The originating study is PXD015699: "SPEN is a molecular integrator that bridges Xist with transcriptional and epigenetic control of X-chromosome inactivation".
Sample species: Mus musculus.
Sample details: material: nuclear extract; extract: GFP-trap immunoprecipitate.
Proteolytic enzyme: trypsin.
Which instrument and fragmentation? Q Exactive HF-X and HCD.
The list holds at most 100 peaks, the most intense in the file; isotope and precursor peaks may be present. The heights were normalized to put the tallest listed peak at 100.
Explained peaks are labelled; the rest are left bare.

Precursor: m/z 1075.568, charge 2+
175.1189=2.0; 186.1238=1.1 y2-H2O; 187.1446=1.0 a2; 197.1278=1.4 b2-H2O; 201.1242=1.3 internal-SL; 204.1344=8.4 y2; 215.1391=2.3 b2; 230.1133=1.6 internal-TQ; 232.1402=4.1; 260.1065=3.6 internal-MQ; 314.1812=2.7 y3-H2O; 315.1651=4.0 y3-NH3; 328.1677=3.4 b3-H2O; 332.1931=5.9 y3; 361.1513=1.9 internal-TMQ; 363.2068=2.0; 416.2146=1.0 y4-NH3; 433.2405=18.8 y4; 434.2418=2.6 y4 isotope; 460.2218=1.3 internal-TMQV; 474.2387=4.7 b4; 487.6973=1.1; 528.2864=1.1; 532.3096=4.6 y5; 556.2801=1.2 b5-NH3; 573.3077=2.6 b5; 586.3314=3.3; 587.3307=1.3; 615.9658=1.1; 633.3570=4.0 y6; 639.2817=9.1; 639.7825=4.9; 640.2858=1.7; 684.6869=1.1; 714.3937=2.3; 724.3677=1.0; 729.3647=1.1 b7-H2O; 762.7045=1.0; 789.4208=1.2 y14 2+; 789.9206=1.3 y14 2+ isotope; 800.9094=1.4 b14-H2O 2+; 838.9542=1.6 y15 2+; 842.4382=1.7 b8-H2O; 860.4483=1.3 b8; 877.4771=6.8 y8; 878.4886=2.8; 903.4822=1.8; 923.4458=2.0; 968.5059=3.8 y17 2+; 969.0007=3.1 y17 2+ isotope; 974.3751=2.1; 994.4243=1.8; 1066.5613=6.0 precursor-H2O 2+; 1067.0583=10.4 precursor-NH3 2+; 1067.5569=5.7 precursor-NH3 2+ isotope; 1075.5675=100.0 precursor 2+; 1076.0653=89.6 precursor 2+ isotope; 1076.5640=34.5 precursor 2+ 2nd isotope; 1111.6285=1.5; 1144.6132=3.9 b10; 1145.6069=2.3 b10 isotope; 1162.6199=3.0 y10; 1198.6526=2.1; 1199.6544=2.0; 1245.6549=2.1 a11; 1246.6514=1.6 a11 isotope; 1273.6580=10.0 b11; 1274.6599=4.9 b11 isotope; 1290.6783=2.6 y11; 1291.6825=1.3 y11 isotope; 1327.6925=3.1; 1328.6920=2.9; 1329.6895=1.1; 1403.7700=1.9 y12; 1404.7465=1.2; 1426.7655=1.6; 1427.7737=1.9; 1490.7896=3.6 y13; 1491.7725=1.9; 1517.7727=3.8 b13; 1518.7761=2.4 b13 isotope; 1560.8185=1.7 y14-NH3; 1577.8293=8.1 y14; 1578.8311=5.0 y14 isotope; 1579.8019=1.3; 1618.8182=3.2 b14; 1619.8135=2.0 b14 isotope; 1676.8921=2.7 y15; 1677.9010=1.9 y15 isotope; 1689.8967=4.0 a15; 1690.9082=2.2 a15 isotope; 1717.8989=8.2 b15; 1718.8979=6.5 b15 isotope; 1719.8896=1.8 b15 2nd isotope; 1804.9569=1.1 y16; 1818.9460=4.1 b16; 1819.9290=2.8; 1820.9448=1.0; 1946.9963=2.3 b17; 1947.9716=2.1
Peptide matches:
1. LTMQVSSLQREPFTVTQGK [almost certain]
Chemical formula: C93H156N26O30S | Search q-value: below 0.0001 | Source protein: Protein DEK (Dek, Q7TNV0) | Protein's organism: Mus musculus | Precursor neutral mass: 2149.121 Da